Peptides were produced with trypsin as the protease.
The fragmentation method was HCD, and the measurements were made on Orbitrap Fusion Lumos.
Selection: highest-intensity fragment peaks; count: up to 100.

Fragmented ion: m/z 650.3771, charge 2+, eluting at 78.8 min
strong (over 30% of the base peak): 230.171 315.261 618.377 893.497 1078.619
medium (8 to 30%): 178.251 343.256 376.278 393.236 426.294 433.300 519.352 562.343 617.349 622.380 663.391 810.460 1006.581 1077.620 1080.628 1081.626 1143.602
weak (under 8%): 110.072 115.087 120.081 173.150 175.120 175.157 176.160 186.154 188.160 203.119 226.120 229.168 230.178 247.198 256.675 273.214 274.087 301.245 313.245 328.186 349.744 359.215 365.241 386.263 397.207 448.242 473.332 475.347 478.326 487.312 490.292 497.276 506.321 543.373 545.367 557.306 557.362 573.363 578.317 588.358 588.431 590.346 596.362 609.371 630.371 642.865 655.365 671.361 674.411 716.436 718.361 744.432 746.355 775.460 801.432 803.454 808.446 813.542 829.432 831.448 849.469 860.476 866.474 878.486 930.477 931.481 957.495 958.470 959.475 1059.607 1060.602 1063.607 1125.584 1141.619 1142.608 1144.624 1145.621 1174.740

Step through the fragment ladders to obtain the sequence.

Since the precursor at m/z 650.3771 has charge 2+, its neutral mass is 1298.740 Da.

Stepping through the y ions from the C-terminus, beginning from water plus a proton (19.018):
y1 376.278: +357.260 = K(+229.16)
y2 433.300: +57.022 = G
y3 562.343: +129.043 = E
y4 663.391: +101.048 = T
y5 810.460: +147.069 = F
y6 957.495: +147.035 = M(+15.99)
Mass difference, last y ion to MH+: 342.25 = L/I with the terminal +229.16

Take a proton (1.007) as the start and read the b series from the N-terminus:
b1 343.256: +342.249 = L/I with the terminal +229.16
b2 490.292: +147.036 = M(+15.99)

The peptide in the match is [TMT6plex]-IM[Oxidation]FTEGK[TMT6plex], at 1298.731 Da by calculation. The ladders do not distinguish L from I.

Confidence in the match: 99%
Assignments: 376.278 = y1 | 433.300 = y2 | 562.343 = y3 | 663.391 = y4 | 810.460 = y5 | 957.495 = y6 | 343.256 = b1 | 490.292 = b2 | 893.497 = y6-CH4SO | 426.294 = b2-CH4SO | 573.363 = b3-CH4SO | 674.411 = b4-CH4SO | 803.454 = b5-CH4SO | 860.476 = b6-CH4SO | 315.261 = a1 | 609.371 = a3 | 618.377 = precursor-CH4SO^2 | 120.081 = immonium F | 230.171 = intact tag